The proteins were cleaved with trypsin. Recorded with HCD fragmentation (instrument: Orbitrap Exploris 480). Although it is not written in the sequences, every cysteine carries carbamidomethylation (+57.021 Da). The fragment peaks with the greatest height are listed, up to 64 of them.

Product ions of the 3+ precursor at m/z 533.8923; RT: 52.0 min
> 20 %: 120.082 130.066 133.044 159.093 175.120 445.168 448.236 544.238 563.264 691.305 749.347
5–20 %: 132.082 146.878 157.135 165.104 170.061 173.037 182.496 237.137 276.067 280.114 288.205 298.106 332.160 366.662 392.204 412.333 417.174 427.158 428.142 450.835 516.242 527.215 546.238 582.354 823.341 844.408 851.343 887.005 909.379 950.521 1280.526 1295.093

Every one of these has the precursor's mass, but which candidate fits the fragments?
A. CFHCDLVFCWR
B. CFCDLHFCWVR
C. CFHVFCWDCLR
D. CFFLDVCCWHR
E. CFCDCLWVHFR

Pick C, CFHVFCWDCLR. Count the b and y ions that match: 2 for A, 1 for B, 10 for C, 1 for D and 1 for E.

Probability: 99%
Annotated peaks:
| m/z | ion |
|---|---|
| 563.264 | y4 |
| 159.093 | Imm-W |
| 445.168 | b3 |
| 448.236 | y3 |
| 120.082 | Imm-F |
| 544.238 | b4 |
| 133.044 | a1 |
| 749.347 | y5 |
| 691.305 | b5 |
| 175.120 | y1 |
| 909.379 | y6 |
| 851.343 | b6 |
| 516.242 | a4 |
| 280.114 | a2 |
| 237.137 | internal-HV |
| 288.205 | y2 |
| 546.238 | y4-17 |
| 823.341 | a6 |
| 417.174 | a3 |
| 276.067 | internal-DC |
| 366.662 | y5-17^2+ |
| 427.158 | b3-18 |